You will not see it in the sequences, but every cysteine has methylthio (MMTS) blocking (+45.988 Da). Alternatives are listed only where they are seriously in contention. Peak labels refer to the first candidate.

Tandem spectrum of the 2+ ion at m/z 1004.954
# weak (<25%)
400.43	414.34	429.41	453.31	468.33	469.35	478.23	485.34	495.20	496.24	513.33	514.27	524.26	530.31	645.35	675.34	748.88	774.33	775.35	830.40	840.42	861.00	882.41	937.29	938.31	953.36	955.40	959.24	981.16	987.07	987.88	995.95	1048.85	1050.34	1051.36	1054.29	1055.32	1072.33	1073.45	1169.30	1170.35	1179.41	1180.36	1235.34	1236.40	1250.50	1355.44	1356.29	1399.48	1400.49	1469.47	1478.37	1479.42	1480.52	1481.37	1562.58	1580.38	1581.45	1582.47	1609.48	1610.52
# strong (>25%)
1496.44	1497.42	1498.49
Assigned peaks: 485.34 a5, 495.20 b5-H2O, 496.24 b5-NH3, 513.33 b5, 514.27 b5 isotope, 530.31 y5, 748.88 y13^2+, 774.33 y7, 775.35 y7 isotope, 830.40 b8, 937.29 y8, 938.31 y8 isotope, 959.24 b9, 995.95 precursor-H2O^2+, 1050.34 y9, 1051.36 y9 isotope, 1054.29 b10-H2O, 1055.32 b10-NH3, 1072.33 b10, 1073.45 b10 isotope, 1179.41 y10, 1180.36 y10 isotope, 1250.50 y11, 1478.37 y13-H2O, 1479.42 b13, 1480.52 b13 isotope, 1496.44 y13, 1497.42 y13 isotope, 1562.58 b14-H2O, 1580.38 b14, 1581.45 b14 isotope, 1609.48 y14, 1610.52 y14 isotope
Interpretation: VGDQIPCAELYEDTPANK, probability 99%
Calculated mass: 2007.8918 Da
Intensity explained: 75%
Backbone bonds with an ion: 9 of 17
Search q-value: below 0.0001
From protein: Peroxiredoxin-5 (BEMITA_LOCUS13945, A0A9P0AQ96)
Protein positions: 56-73

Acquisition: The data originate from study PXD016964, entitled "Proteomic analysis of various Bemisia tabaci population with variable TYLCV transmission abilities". Sample from Bemisia tabaci. Sample details: material: whole adult insects; medium: cotton seedlings. Cleavage enzyme: trypsin. MS/MS acquired on LTQ Orbitrap Velos. Fragment masses are of low resolution, good to about 0.5 m/z.